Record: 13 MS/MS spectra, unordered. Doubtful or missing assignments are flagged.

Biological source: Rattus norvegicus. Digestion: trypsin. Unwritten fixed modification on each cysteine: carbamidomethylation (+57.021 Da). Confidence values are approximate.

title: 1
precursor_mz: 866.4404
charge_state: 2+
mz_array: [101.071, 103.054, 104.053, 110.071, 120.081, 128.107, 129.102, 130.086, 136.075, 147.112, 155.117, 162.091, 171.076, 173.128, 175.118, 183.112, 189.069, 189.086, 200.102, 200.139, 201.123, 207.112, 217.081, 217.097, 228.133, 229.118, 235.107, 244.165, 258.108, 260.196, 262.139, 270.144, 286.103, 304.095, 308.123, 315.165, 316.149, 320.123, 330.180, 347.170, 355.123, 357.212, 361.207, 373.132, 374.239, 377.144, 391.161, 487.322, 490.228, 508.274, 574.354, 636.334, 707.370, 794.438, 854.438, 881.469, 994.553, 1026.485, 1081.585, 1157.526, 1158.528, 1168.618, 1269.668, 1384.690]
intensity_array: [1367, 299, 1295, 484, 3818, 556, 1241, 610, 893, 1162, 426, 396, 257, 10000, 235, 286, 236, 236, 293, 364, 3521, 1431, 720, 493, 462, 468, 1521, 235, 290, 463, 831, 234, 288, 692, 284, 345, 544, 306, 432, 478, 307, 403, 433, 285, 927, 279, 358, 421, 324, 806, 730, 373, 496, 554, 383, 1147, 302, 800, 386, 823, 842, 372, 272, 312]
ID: FSIDTSSISGYSLNIK, probability 99%
Chemical formula: C77H122N18O27
Precursor mass error: -3.7 ppm
Share of listed intensity explained: 39%
Order taken from the database: F1-S2, G10-Y11
Marked peaks:
Imm-F 120.081
y1-H2O 129.102
y1-NH3 130.086
Imm-Y 136.075
y1 147.112
a2 207.112
b2-H2O 217.097
b2 235.107
y2 260.196
int(SGY) 308.123
int(SLN) 315.165
int(SID) 316.149
b3-H2O 330.180
y3-NH3 357.212
y3 374.239
y4 487.322
y5 574.354
y7 794.438
y8 881.469
y9 994.553
y10 1081.585
b11 1158.528
y11 1168.618
y12 1269.668
y13 1384.690

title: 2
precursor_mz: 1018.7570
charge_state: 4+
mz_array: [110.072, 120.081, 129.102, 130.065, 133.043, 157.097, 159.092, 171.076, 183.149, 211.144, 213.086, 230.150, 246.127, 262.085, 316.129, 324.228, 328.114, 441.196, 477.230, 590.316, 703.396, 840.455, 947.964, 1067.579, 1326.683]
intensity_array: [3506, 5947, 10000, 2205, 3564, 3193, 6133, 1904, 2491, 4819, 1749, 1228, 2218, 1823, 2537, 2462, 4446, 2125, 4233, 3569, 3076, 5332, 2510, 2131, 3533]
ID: VGSTCLASGWGSTKPLIWEFPDDLQCVNIHLLSNEK, probability 60%
Marked peaks:
Imm-H 110.072
Imm-F 120.081
a2 129.102
Imm-C(cam) 133.043
b2 157.097
Imm-W 159.092
int(PL-CO) 183.149
int(PL) 211.144
int(PD) 213.086
int(TK) 230.150
int(TC) 262.085
int(WE) 316.129
int(PLI) 324.228
int(PDD) 328.114
int(PDDL) 441.196
y4 477.230
y5 590.316
y6 703.396
y7 840.455
y16(2+) 947.964
y9 1067.579
y11 1326.683

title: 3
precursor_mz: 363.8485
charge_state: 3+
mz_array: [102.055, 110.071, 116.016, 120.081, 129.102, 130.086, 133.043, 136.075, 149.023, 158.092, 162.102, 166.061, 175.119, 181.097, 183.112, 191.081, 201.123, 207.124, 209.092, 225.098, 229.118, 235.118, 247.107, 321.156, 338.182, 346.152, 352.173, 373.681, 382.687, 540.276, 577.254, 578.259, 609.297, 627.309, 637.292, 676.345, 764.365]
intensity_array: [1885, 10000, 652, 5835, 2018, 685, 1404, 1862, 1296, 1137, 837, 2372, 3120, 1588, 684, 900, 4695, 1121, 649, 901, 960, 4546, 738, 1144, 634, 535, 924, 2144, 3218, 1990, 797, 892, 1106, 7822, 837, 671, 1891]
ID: VEPHSTTYR, probability 99%
Chemical formula: C47H72N14O16
Precursor mass error: -1.3 ppm
Share of listed intensity explained: 67%
Order taken from the database: V1-E2
Marked peaks:
Imm-E 102.055
Imm-H 110.071
Imm-Y 136.075
y1-NH3 158.092
y1 175.119
a2 201.123
int(PH-CO) 207.124
int(HS) 225.098
b2 229.118
int(PH) 235.118
y2-NH3 321.156
y2 338.182
y6-H2O(2+) 373.681
y6(2+) 382.687
y4 540.276
y5-H2O 609.297
y5 627.309
y6 764.365

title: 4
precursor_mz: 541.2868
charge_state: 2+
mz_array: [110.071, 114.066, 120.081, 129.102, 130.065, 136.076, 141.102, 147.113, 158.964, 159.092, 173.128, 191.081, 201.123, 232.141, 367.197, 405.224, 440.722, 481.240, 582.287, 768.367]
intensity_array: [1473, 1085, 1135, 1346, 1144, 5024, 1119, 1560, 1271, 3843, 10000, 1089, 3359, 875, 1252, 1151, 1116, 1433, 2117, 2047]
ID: SLIWTNGYK, probability 99%
Chemical formula: C51H76N12O14
Precursor mass error: -1.2 ppm
Share of listed intensity explained: 74%
Order taken from the database: S1-L2, G7-Y8
Marked peaks:
y1-H2O 129.102
Imm-Y 136.076
y1 147.113
Imm-W 159.092
a2 173.128
b2 201.123
y3 367.197
y4 481.240
y5 582.287
y6 768.367

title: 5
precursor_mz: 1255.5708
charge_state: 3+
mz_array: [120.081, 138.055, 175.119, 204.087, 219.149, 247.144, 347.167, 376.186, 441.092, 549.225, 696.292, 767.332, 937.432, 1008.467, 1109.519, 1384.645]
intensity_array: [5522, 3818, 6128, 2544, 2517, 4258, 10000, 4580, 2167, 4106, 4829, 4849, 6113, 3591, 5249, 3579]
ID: VFEVMNSYNLGCGPGGGDDALQVFQTAGLAFSDGDR, probability 90%
Chemical formula: C162H242N44O56S2
Precursor mass error: +0.6 ppm
Share of listed intensity explained: 88%
Order taken from the database: V1-F2, V4-V23, F24-Q25, G28-L29, S32-D33, G34-D35
Marked peaks:
Imm-F 120.081
y1 175.119
a2 219.149
b2 247.144
y3 347.167
b3 376.186
y5 549.225
y6 696.292
y7 767.332
y9 937.432
y10 1008.467
y11 1109.519
y13 1384.645

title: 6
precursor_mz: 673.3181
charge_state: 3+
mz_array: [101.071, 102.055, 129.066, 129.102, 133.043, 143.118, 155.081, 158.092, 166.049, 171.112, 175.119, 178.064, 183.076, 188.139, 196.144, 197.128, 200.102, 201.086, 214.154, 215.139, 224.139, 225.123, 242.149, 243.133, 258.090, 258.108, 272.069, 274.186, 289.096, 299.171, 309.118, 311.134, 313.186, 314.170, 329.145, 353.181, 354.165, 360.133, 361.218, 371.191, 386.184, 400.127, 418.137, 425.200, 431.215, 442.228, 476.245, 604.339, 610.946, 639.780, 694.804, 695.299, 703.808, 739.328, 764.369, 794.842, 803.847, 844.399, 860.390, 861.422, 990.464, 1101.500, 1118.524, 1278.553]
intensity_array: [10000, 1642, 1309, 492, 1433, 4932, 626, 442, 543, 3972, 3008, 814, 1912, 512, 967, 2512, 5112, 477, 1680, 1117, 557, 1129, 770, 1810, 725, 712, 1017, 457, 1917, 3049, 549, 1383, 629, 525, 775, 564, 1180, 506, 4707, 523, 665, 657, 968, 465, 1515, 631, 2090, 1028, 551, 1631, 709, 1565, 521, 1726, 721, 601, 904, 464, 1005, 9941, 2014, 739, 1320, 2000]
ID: VAQLEAQCQEPCKDSVR, probability 99%
Chemical formula: C81H136N26O30S2
Precursor mass error: -1.6 ppm
Share of listed intensity explained: 88%
Order taken from the database: V1-A2
Marked peaks:
Imm-Q 101.071
Imm-E 102.055
Imm-C(cam) 133.043
a2 143.118
y1-NH3 158.092
b2 171.112
y1 175.119
int(EA-H2O) 183.076
int(AQ) 200.102
int(EA) 201.086
int(QL-CO) 214.154
int(LE-CO) 215.139
int(LE-H2O) 225.123
int(QL) 242.149
int(LE) 243.133
int(PC) 258.090
int(QE) 258.108
y2 274.186
int(QC) 289.096
b3 299.171
int(EAQ-H2O) 311.134
int(AQL) 313.186
int(LEA) 314.170
int(EAQ) 329.145
int(QLE-H2O) 353.181
int(AQC) 360.133
y3 361.218
int(QLE) 371.191
int(PCK) 386.184
int(CQE-H2O) 400.127
int(CQE) 418.137
y7(2+) 431.215
int(AQLE) 442.228
y4 476.245
y5 604.339
y10(2+) 639.780
y11-H2O(2+) 694.804
y11-NH3(2+) 695.299
y11(2+) 703.808
y12(2+) 739.328
y6 764.369
y13-H2O(2+) 794.842
y13(2+) 803.847
y7-NH3 844.399
y14(2+) 860.390
y7 861.422
y8 990.464
y9-NH3 1101.500
y9 1118.524
y10 1278.553

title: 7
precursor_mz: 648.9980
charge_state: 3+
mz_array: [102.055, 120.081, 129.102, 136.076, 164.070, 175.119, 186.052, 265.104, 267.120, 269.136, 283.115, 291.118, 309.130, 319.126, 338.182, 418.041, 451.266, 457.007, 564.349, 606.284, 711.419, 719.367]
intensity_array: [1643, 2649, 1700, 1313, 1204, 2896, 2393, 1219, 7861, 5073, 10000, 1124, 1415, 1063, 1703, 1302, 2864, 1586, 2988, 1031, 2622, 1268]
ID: KYNAELESGNQFLLYR, probability 90%
Chemical formula: C88H133N23O27
Precursor mass error: -1.0 ppm
Share of listed intensity explained: 37%
Order taken from the database: K1-E5, E7-Q11
Marked peaks:
Imm-E 102.055
Imm-F 120.081
Imm-Y 136.076
y1 175.119
y2 338.182
y3 451.266
y4 564.349
b5 606.284
y5 711.419
b6 719.367

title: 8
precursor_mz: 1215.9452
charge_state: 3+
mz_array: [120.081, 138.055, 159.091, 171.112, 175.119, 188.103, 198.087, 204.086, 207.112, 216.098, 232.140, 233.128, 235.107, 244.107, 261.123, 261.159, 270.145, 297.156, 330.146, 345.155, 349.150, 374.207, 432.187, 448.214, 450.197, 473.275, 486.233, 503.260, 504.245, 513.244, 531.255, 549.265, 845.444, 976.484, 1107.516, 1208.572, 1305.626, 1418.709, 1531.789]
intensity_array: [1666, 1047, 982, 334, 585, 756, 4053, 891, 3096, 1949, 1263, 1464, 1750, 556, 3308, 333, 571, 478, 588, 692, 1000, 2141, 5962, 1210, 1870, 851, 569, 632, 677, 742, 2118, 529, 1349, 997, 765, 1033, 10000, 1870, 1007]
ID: SFNTVPYIVGFNKQEFGWIIPTMMGNLLSEGR, probability 90%
Chemical formula: C168H253N41O46S2
Precursor mass error: -0.6 ppm
Share of listed intensity explained: 81%
Order taken from the database: S1-F2, P6-W18, G25-L28, S29-E30
Marked peaks:
Imm-F 120.081
Imm-W 159.091
y1 175.119
a2 207.112
y4-NH3(2+) 216.098
y2 232.140
int(PY-CO) 233.128
b2 235.107
int(GW) 244.107
int(PY) 261.123
int(PTM) 330.146
b3 349.150
int(PYI) 374.207
b4-H2O 432.187
y4 448.214
b4 450.197
int(VPYI) 473.275
b5-H2O 531.255
b5 549.265
y8 845.444
y9 976.484
y10 1107.516
y11 1208.572
y12 1305.626
y13 1418.709
y14 1531.789

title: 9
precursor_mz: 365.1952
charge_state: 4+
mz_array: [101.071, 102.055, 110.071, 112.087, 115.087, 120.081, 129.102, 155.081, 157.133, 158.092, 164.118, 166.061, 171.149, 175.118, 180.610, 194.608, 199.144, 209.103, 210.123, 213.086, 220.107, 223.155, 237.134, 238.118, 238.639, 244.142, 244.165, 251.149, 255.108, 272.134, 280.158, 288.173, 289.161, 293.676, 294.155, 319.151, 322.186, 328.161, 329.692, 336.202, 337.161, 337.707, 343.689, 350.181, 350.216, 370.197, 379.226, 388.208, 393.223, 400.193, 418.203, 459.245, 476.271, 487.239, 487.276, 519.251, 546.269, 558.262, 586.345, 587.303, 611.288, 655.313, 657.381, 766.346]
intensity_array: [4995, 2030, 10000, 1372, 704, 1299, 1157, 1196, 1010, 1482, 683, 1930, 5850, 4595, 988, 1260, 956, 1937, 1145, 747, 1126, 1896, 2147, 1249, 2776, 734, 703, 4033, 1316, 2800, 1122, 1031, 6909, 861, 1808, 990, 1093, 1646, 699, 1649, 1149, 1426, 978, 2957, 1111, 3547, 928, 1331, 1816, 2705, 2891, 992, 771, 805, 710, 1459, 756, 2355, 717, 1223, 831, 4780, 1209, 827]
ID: VVHLHAQPGTENR, probability 99%
Chemical formula: C62H100N22O19
Precursor mass error: -1.2 ppm
Share of listed intensity explained: 67%
Order taken from the database: L4-H5, P8-G9
Marked peaks:
Imm-Q 101.071
Imm-E 102.055
Imm-H 110.071
Imm-R-NH3 112.087
int(PG) 155.081
y1-NH3 158.092
a2 171.149
y1 175.118
b2 199.144
int(HA) 209.103
int(HL-CO) 223.155
int(VH) 237.134
int(HL) 251.149
y2-NH3 272.134
y2 289.161
b5(2+) 293.676
int(LHA) 322.186
y6-H2O(2+) 328.161
b3 336.202
int(HAQ) 337.161
int(VHL) 350.216
int(HLH) 388.208
b7(2+) 393.223
y3-H2O 400.193
y3 418.203
int(HLHA) 459.245
int(VHLH) 487.276
y4 519.251
y5-H2O 558.262
b5 586.345
y6-H2O 655.313
b6 657.381

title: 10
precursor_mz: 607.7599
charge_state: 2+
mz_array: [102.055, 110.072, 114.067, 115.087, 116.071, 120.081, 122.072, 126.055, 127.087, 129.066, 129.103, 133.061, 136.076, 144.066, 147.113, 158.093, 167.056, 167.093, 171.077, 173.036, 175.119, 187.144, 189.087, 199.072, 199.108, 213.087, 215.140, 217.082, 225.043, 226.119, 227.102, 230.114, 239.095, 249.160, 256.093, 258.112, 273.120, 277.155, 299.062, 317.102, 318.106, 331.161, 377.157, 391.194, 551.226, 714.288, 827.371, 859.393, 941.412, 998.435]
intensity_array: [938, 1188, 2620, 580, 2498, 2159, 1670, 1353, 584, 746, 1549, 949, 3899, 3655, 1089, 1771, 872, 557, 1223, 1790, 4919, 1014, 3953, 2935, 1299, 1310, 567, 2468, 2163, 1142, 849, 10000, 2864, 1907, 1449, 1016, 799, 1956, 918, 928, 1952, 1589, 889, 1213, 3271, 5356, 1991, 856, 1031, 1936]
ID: DTGNLYCTDR, probability 99%
Chemical formula: C48H75N15O20S
Precursor mass error: +1.6 ppm
Share of listed intensity explained: 38%
Order taken from the database: D1-T2, T8-D9
Marked peaks:
Imm-Y 136.076
y1-NH3 158.093
y1 175.119
a2 189.087
b2-H2O 199.072
b2 217.082
b3-H2O 256.093
y2-NH3 273.120
y3 391.194
y4 551.226
y5 714.288
y6 827.371
y7 941.412
y8 998.435

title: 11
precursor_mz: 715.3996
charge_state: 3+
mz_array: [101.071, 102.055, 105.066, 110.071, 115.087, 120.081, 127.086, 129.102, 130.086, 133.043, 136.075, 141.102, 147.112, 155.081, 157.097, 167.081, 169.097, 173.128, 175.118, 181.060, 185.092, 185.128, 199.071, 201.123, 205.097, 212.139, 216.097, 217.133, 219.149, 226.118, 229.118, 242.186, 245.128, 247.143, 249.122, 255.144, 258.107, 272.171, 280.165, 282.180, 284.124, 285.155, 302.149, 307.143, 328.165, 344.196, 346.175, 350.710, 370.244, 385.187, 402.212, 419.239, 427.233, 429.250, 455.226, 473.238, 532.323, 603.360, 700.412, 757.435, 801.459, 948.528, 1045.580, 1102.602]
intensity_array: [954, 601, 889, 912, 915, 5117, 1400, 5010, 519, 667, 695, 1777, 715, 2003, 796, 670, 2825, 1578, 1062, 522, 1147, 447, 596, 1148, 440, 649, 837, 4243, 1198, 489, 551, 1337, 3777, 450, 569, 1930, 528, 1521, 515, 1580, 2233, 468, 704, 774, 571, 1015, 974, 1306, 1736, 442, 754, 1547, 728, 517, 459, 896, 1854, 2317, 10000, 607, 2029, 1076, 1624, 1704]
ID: LKQPFVESLGPFTPAIFPR, probability 99%
Chemical formula: C104H158N24O25
Precursor mass error: -2.8 ppm
Share of listed intensity explained: 75%
Order taken from the database: L1-K2, P4-L9
Marked peaks:
Imm-Q 101.071
Imm-E 102.055
Imm-F 120.081
int(GP-CO) 127.086
int(PA-CO) 141.102
int(GP) 155.081
int(PA) 169.097
int(SL-CO) 173.128
y1 175.118
int(AI) 185.128
int(SL) 201.123
int(PF-CO) 217.133
int(FV-CO) 219.149
int(QP) 226.118
int(VE) 229.118
b2 242.186
int(PF) 245.128
int(FV) 247.143
int(FT) 249.122
y2-NH3 255.144
y2 272.171
int(PAI) 282.180
int(GPF) 302.149
int(PFT-H2O) 328.165
int(PFV) 344.196
int(PFT) 346.175
y6(2+) 350.710
b3 370.244
y3-NH3 402.212
y3 419.239
int(PAIF) 429.250
int(PFVE) 473.238
y4 532.323
y5 603.360
y6 700.412
y7 801.459
y8 948.528
y9 1045.580
y10 1102.602

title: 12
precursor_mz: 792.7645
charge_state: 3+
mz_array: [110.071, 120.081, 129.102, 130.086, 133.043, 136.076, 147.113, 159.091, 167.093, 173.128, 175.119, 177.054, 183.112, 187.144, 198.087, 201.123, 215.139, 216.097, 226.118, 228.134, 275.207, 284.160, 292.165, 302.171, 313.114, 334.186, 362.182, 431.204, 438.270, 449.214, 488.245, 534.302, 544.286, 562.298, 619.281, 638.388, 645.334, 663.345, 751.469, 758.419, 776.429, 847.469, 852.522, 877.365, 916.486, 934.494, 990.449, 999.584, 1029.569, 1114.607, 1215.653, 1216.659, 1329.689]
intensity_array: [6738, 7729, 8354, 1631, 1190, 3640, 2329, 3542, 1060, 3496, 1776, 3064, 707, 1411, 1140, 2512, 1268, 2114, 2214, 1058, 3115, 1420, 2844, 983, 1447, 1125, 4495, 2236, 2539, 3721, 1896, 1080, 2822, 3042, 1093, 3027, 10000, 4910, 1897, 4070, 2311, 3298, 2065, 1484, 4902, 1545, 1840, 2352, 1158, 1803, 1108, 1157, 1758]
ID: [-17.0265]-QLHSLTLASINTDFTLSLYKK, probability 99%
Chemical formula: C109H174N26O33
Precursor mass error: -0.8 ppm
Share of listed intensity explained: 84%
Order taken from the database: Q1-H3, I10-N11, S17-L18
Marked peaks:
Imm-H 110.071
Imm-F 120.081
y1-H2O 129.102
y1-NH3 130.086
Imm-Y 136.076
y1 147.113
int(SL-CO) 173.128
int(SL-H2O) 183.112
int(LT-CO) 187.144
int(NT-H2O) 198.087
int(SL) 201.123
int(LT) 215.139
int(NT) 216.097
int(IN) 228.134
y2 275.207
int(SLT-H2O) 284.160
int(YK) 292.165
int(SLT) 302.171
a3 334.186
b3 362.182
b4-H2O 431.204
y3 438.270
b4 449.214
a5 534.302
b5-H2O 544.286
b5 562.298
y5 638.388
b6-H2O 645.334
b6 663.345
y6 751.469
b7-H2O 758.419
b7 776.429
b8 847.469
y7 852.522
b9-H2O 916.486
b9 934.494
y8 999.584
b10-H2O 1029.569
y9 1114.607
y10 1215.653
y10 13C 1216.659

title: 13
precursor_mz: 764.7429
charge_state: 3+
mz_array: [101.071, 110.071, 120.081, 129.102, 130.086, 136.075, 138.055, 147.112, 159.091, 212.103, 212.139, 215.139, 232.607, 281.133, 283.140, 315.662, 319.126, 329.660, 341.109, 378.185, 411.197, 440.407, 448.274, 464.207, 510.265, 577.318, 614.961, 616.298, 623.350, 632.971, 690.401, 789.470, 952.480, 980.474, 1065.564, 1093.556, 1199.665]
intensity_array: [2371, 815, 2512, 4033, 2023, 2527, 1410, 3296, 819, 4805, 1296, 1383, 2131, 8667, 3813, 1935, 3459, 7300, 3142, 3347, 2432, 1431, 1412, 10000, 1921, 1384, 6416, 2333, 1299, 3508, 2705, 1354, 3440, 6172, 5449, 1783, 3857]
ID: RFCPPPPQIPNAQVIETTVK, probability 99%
Chemical formula: C103H166N28O29S
Precursor mass error: -1.2 ppm
Share of listed intensity explained: 74%
Order taken from the database: R1-C3, P7-Q8, P10-Q13, T17-V19
Marked peaks:
Imm-Q 101.071
Imm-F 120.081
y1-H2O 129.102
y1-NH3 130.086
y1 147.112
int(PN) 212.103
b3(2+) 232.607
b4(2+) 281.133
int(PNA) 283.140
b5(2+) 329.660
b6(2+) 378.185
int(PNAQ) 411.197
y4 448.274
b3 464.207
int(PNAQV) 510.265
y5 577.318
int(PNAQVI) 623.350
y6 690.401
y7 789.470
a8 952.480
b8 980.474
a9 1065.564
b9 1093.556
y11 1199.665